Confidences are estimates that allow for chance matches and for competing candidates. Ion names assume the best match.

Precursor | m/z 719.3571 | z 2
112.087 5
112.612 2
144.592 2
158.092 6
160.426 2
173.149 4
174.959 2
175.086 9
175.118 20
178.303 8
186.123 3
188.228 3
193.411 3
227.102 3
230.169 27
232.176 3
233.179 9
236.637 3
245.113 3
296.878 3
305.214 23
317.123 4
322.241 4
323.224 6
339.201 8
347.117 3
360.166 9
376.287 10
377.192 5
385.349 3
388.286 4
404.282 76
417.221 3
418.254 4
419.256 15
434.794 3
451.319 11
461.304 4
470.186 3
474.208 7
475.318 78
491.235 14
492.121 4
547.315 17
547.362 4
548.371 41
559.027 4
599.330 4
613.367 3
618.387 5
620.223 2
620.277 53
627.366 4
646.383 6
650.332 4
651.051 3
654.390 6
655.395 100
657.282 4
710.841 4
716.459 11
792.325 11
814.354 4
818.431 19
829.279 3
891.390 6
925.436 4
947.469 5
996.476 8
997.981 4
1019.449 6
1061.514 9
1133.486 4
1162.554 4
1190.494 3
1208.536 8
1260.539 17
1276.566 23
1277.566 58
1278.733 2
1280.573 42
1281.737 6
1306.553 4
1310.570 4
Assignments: 175.118 y1 +R, 377.192 y2 +W(ox), 491.235 y3 +N, 620.277 y4 +E, 792.325 y6 +GD, 891.390 y7 +V, 1019.449 y8 +Q, 419.256 b1 +(tmtpro)-N, 547.315 b2 +Q, 646.383 b3 +V, 818.431 b5 +GD, 947.469 b6 +E, 1061.514 b7 +N, 158.092 y1-NH3, 360.166 y2-NH3, 474.208 y3-NH3, 618.387 a3, 710.841 precursor-NH3^2+, 112.087 imm R-NH3, 305.214 tag ion
Best hit: (tmtpro)-NQVGDENW(ox)R
Match confidence: 0.90
Chemical formula: C54[13C]7H93N17[15N]2O21 | Calculated mass: 1436.6969 Da | Error: +1.9 ppm | Cleavages seen: 7 of 8 | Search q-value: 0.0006 | Order not fixed by the main ion series: G4-D5

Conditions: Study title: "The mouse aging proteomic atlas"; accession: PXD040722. Organism(s): Mus musculus. Sample details: strain: C57BL/6J; genotype: wild type; mixed in run: ages 6, 15, 24 and 30 months. Peptides were produced with trypsin as the protease. Data were collected on Orbitrap Fusion Lumos.